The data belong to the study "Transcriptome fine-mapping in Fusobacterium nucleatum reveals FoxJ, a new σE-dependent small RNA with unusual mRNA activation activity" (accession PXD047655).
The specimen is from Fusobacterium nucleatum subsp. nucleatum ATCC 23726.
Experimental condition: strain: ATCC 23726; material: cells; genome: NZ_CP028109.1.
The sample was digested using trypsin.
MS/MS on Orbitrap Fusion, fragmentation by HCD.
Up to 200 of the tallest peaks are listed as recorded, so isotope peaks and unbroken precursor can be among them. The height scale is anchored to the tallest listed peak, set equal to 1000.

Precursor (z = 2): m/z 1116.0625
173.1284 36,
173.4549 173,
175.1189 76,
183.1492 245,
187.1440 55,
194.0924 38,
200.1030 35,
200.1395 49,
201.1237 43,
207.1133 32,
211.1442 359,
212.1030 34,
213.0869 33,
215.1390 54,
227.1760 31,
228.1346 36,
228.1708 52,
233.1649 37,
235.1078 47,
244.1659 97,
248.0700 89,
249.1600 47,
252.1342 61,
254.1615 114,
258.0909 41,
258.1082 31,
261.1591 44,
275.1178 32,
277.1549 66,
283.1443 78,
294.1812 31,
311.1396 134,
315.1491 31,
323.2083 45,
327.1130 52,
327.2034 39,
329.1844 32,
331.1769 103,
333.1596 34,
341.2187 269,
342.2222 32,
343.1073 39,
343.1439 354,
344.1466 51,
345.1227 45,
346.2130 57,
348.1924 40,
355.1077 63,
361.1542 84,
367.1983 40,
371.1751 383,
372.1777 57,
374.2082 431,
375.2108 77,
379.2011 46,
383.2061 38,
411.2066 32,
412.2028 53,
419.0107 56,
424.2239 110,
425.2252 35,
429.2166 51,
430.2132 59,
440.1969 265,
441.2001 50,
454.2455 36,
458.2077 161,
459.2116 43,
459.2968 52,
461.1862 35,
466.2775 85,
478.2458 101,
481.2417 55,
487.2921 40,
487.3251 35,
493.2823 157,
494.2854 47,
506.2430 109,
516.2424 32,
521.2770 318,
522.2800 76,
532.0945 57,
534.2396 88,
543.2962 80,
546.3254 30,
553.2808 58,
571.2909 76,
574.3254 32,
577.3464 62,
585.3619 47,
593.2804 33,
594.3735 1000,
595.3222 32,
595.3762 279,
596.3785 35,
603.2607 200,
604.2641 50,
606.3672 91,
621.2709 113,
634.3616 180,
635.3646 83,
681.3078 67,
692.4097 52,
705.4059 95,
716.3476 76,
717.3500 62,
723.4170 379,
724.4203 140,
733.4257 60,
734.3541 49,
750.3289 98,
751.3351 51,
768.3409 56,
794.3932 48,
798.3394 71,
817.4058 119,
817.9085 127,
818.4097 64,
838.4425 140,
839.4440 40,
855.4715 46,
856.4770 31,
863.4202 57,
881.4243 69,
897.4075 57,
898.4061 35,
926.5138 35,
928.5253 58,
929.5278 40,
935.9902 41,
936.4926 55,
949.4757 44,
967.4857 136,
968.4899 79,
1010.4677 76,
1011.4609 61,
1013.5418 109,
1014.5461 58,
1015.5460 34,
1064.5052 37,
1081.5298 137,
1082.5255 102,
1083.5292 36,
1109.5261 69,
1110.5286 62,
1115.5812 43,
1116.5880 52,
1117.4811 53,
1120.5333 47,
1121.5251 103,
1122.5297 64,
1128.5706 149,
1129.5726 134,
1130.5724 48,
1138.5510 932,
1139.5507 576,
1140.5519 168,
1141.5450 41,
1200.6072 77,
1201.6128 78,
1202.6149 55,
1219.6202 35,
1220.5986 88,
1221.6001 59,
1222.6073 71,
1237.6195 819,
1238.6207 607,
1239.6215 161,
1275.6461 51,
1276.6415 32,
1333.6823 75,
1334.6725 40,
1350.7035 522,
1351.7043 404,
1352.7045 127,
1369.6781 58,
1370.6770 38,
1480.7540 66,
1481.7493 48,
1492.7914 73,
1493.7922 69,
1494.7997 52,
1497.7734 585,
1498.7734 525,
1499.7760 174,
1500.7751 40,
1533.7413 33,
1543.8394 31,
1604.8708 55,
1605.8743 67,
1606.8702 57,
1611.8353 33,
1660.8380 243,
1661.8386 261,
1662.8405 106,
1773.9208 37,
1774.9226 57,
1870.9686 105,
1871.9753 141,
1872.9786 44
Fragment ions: 173.13 = a2, 183.15 = int. PL-CO, 201.12 = b2, 211.14 = int. PL, 233.16 = int. FI-CO, 244.17 = y2, 248.07 = int. SC[+57.0215], 249.16 = int. LY-CO, 254.16 = int. PR, 258.09 = int. C[+57.0215]P, 261.16 = int. FI, 277.15 = int. LY, 283.14 = int. YF-CO, 311.14 = int. YF, 323.21 = y3-H2O, 327.11 = int. SC[+57.0215]P-H2O, 333.16 = a3, 341.22 = y3, 342.22 = y3 isotope, 343.14 = b3-H2O, 344.15 = b3-H2O isotope, 345.12 = int. SC[+57.0215]P, 361.15 = b3, 371.18 = int. C[+57.0215]PL, 372.18 = int. C[+57.0215]PL isotope, 374.21 = int. PLY, 375.21 = int. PLY isotope, 383.21 = int. EPR, 424.22 = int. LYF, 425.23 = int. LYF isotope, 430.21 = a4, 440.20 = b4-H2O, 441.20 = b4-H2O isotope, 458.21 = b4, 459.21 = b4 isotope, 521.28 = int. PLYF, 522.28 = int. PLYF isotope, 534.24 = int. C[+57.0215]PLY, 543.30 = a5, 553.28 = b5-H2O, 571.29 = b5, 577.35 = y5-NH3, 594.37 = y5, 595.38 = y5 isotope, 596.38 = y5 2nd isotope, 634.36 = int. PLYFI, 635.36 = int. PLYFI isotope, 705.41 = y6-H2O, 716.35 = b6-H2O, 717.35 = b6-H2O isotope, 723.42 = y6, 724.42 = y6 isotope, 733.43 = int. PLYFIV, 734.35 = b6, 838.44 = y7, 839.44 = y7 isotope, 863.42 = b7-H2O, 881.42 = b7, 935.99 = y16++, 936.49 = y16++ isotope, 949.48 = y8-H2O, 967.49 = y8, 968.49 = y8 isotope, 1064.51 = y9-NH3, 1081.53 = y9, 1082.53 = y9 isotope, 1083.53 = y9 2nd isotope, 1120.53 = y10-H2O, 1121.53 = y10-NH3, 1122.53 = y10-NH3 isotope, 1138.55 = y10, 1139.55 = y10 isotope, 1140.55 = y10 2nd isotope, 1220.60 = y11-NH3, 1221.60 = y11-NH3 isotope, 1222.61 = y11-NH3 2nd isotope, 1237.62 = y11, 1238.62 = y11 isotope, 1239.62 = y11 2nd isotope, 1333.68 = y12-NH3, 1350.70 = y12, 1351.70 = y12 isotope, 1352.70 = y12 2nd isotope, 1480.75 = y13-NH3, 1481.75 = y13-NH3 isotope, 1497.77 = y13, 1498.77 = y13 isotope, 1499.78 = y13 2nd isotope, 1500.78 = y13 3rd isotope, 1660.84 = y14, 1661.84 = y14 isotope, 1662.84 = y14 2nd isotope, 1773.92 = y15, 1774.92 = y15 isotope, 1870.97 = y16, 1871.98 = y16 isotope, 1872.98 = y16 2nd isotope
Putative peptide: ISC[+57.0215]PLYFIVGNEDEPRPPK [0.99]
Modified residues: carbamidomethylation on C3; Elemental formula: C101H155N25O30S; Theoretical neutral mass: 2230.1092 Da; Mass error: +0.5 ppm; Backbone bonds with an ion: 15 of 18; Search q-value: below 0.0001; Organism: Fusobacterium nucleatum